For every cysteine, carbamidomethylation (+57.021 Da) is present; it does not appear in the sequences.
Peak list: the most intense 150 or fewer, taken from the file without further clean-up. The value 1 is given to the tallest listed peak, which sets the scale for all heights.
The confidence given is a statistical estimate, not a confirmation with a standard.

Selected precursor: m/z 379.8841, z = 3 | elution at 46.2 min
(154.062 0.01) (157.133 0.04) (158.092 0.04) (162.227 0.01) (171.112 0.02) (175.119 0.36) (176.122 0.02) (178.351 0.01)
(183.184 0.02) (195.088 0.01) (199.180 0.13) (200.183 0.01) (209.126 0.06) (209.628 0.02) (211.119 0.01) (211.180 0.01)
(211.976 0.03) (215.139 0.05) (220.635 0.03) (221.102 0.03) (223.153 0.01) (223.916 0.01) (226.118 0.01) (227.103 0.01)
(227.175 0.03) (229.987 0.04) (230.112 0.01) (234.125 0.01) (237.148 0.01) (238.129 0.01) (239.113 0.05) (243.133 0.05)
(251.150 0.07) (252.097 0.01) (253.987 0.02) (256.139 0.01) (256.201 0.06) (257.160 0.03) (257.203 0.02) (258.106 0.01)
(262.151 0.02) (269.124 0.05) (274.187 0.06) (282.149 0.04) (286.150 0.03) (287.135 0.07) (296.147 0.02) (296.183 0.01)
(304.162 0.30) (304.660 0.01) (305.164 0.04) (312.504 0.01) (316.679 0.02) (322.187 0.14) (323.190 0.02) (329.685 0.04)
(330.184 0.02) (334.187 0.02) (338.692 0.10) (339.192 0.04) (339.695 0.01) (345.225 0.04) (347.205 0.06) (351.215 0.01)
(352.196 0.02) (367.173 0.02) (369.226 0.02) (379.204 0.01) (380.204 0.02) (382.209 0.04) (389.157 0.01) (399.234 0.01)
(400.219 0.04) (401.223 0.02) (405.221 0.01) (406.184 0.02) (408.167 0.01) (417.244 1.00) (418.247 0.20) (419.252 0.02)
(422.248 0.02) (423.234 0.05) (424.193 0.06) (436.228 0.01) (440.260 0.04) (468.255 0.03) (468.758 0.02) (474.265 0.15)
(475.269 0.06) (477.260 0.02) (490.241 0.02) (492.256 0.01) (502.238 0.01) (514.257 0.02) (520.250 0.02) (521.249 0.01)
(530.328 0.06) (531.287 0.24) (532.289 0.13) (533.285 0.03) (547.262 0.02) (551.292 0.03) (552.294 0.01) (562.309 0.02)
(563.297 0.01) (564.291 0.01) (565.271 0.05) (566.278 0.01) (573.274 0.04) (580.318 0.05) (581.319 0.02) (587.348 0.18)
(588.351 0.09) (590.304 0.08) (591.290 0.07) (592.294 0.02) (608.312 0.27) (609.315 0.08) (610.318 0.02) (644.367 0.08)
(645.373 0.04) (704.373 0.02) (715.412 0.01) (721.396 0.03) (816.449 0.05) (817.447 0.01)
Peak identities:
- y1 +R, 175.119
- y2 +E, 304.162
- y3 +L, 417.244
- y3++, 209.126
- y4 +I, 530.328
- y5 +G, 587.348
- y6 +Q, 715.412
- y7 +T, 816.449
- y8++ +H, 477.260
- b3 +ALH, 322.187
- b4 +T, 423.234
- b5 +Q, 551.292
- b6 +G, 608.312
- b7 +I, 721.396
- y1-NH3, 158.092
- y2-H2O, 286.150
- y2-NH3, 287.135
- y3-H2O, 399.234
- y3-NH3, 400.219
- y8-H2O++, 468.255
- b4-H2O, 405.221
- b5-H2O, 533.285
- b6-H2O, 590.304
- b6-NH3, 591.290
- b6-NH3++, 296.147
- b7-NH3, 704.373
- b7-H2O++, 352.196
- a2, 157.133
- a6, 580.318
- int. GI, 171.112
- int. IL-CO, 199.180
- int. HT-CO, 211.119
- int. LE-CO, 215.139
- int. HT-H2O, 221.102
- int. LH-CO, 223.153
- int. IL, 227.175
- int. TQ, 230.112
- int. HT, 239.113
- int. LE, 243.133
- int. LH, 251.150
- int. HTQ, 367.173
- int. HTQG, 424.193
- y1 isotope, 176.122
- int. IL-CO isotope, 200.183
- y3++ isotope, 209.628
- y2 isotope, 305.164
- b3 isotope, 323.190
- y3-NH3 isotope, 401.223
- y3 isotope, 418.247
- y3 2nd isotope, 419.252
- y8-H2O++ isotope, 468.758
- b5 isotope, 552.294
- a6 isotope, 581.319
- y5 isotope, 588.351
- b6-NH3 isotope, 592.294
- b6 isotope, 609.315
- b6 2nd isotope, 610.318
- y7 isotope, 817.447
Peptide matches:
* ALHTQGILER | 0.99
PTMs: none | Theoretical neutral mass: 1136.6302 Da | Precursor mass error: +0.2 ppm | Share of listed intensity explained: 67% | Neutral mass: 1136.630 Da

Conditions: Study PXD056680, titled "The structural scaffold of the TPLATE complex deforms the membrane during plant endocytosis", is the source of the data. The sample under study is from Arabidopsis thaliana. Protease: trypsin.